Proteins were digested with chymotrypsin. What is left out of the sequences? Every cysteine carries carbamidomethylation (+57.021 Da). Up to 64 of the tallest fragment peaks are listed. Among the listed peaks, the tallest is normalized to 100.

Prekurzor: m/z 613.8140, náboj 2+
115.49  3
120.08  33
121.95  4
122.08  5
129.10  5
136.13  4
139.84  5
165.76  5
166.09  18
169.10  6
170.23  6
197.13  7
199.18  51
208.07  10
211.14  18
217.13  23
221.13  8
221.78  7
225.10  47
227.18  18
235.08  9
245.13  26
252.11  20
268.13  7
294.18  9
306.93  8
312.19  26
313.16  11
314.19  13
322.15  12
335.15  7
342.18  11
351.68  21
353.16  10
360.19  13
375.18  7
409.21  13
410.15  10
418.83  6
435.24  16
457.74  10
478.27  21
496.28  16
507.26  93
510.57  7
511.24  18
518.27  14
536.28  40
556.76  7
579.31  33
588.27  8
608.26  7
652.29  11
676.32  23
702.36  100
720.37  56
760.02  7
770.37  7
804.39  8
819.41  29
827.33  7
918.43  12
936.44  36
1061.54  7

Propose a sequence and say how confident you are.
1. SHPLTPSPPFF 99%

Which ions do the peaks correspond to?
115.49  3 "n/a"
120.08  33 "immonium F"
121.95  4 "n/a"
122.08  5 "n/a"
129.10  5 "n/a"
136.13  4 "n/a"
139.84  5 "n/a"
165.76  5 "n/a"
166.09  18 "y1"
169.10  6 "n/a"
170.23  6 "n/a"
197.13  7 "n/a"
199.18  51 "n/a"
208.07  10 "n/a"
211.14  18 "internal-PL"
217.13  23 "internal-PF-CO"
221.13  8 "n/a"
221.78  7 "n/a"
225.10  47 "b2"
227.18  18 "n/a"
235.08  9 "n/a"
245.13  26 "internal-PF"
252.11  20 "n/a"
268.13  7 "n/a"
294.18  9 "internal-PLT-H2O"
306.93  8 "n/a"
312.19  26 "internal-PLT"
313.16  11 "y2"
314.19  13 "n/a"
322.15  12 "b3"
335.15  7 "n/a"
342.18  11 "internal-PPF"
351.68  21 "b7-H2O^2"
353.16  10 "n/a"
360.19  13 "n/a"
375.18  7 "n/a"
409.21  13 "b8^2"
410.15  10 "n/a"
418.83  6 "n/a"
435.24  16 "b4"
457.74  10 "b9^2"
478.27  21 "n/a"
496.28  16 "internal-PLTPS"
507.26  93 "y4"
510.57  7 "n/a"
511.24  18 "n/a"
518.27  14 "b5-H2O"
536.28  40 "b5"
556.76  7 "n/a"
579.31  33 "n/a"
588.27  8 "n/a"
608.26  7 "n/a"
652.29  11 "n/a"
676.32  23 "n/a"
702.36  100 "b7-H2O"
720.37  56 "b7"
760.02  7 "n/a"
770.37  7 "n/a"
804.39  8 "n/a"
819.41  29 "n/a"
827.33  7 "n/a"
918.43  12 "n/a"
936.44  36 "n/a"
1061.54  7 "b10"

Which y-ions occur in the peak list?
y1, y2 and y4.

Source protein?
CTP synthase (ctps-1, A0A8S4QD99), residues 609 to 619.